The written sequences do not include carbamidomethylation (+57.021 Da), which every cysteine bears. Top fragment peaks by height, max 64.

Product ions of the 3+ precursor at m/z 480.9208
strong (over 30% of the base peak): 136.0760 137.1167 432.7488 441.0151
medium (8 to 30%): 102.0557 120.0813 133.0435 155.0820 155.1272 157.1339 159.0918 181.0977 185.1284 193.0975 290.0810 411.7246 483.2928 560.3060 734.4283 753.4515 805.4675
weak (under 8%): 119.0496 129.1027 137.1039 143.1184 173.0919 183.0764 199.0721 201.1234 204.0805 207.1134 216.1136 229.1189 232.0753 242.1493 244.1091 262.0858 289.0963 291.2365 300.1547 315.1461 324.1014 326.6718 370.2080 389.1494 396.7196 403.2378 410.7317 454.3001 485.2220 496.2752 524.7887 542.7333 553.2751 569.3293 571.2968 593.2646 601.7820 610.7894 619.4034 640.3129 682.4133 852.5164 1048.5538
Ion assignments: 155.1272 is y1 +K(+8); 291.2365 is y2 +K(+8); 454.3001 is y3 +Y; 569.3293 is y4 +D; 682.4133 is y5 +L; 753.4515 is y6 +A; 852.5164 is y7 +V; 571.2968 is y9^2 +CE; 300.1547 is b3 +EAV; 137.1167 is y1-18; 183.0764 is b2-18; 102.0557 is a1; 173.0919 is a2; 389.1494 is internal VCE; 133.0435 is C(cam) immonium; 136.0760 is Y immonium
Match: EAVCEVALDYK(+8)K(+8)
Conf.: good, 90%
Chemical formula: C50[13C]12H101N11[15N]4O21S; Theoretical neutral mass: 1439.7301 Da; Mass error: +7.2 ppm; Matched intensity: 34%; Backbone bonds with an ion: 8 of 11; Protein match: Spectrin beta chain, non-erythrocytic 1 (SPTBN1, Q01082); Location: 2259-2270; Precursor neutral mass: 1439.741 Da

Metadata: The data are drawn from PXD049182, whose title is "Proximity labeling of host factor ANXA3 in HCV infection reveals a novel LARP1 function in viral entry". The digestion used trypsin. Setup: Q Exactive, HCD.